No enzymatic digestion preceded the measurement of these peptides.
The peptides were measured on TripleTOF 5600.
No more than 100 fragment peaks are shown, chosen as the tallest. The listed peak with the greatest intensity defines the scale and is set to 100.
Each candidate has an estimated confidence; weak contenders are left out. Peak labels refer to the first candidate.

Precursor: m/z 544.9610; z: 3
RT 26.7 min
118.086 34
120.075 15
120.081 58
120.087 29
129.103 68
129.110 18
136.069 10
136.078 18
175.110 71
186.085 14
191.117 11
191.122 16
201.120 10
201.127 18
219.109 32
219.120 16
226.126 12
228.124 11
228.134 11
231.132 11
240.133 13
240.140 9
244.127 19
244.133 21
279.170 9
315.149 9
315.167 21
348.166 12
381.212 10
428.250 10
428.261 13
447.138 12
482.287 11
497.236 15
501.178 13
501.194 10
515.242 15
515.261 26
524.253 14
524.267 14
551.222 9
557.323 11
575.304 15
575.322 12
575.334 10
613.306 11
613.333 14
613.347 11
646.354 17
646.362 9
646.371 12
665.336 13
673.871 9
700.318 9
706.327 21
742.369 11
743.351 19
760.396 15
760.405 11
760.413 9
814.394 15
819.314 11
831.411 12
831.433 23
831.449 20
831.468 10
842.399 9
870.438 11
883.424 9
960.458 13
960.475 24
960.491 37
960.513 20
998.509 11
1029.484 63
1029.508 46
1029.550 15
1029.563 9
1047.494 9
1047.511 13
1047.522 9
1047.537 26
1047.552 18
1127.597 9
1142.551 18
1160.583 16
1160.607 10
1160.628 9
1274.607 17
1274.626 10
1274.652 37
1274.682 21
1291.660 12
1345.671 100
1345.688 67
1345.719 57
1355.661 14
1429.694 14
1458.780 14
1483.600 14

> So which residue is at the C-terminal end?
V, valine.

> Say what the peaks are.
y1 +V	118.086
y2 +G	175.110
b2 +FA	219.109
b5 +EKV	575.322
b6 +A	646.354
b7 +N	760.396
b8 +A	831.433
b9 +E	960.475
b10 +S	1047.511
b10++	524.253
b11 +L	1160.583
b12 +N	1274.626
b13 +A	1345.671
b14 +I	1458.780
b6-NH3++	315.167
b8-NH3	814.394
b10-H2O	1029.508
b10-H2O++	515.261
a2	191.117
internal AEKV	428.250
F immonium	120.081

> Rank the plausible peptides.
1. FAEKVANAESLNAIGV	99%

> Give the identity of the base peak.
m/z 1345.671 is b13: the first 13 residues (FAEKVANAESLNA), charge 1+.

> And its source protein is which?
Transferrin receptor protein 1 (TFRC, P02786), residues 264 to 279.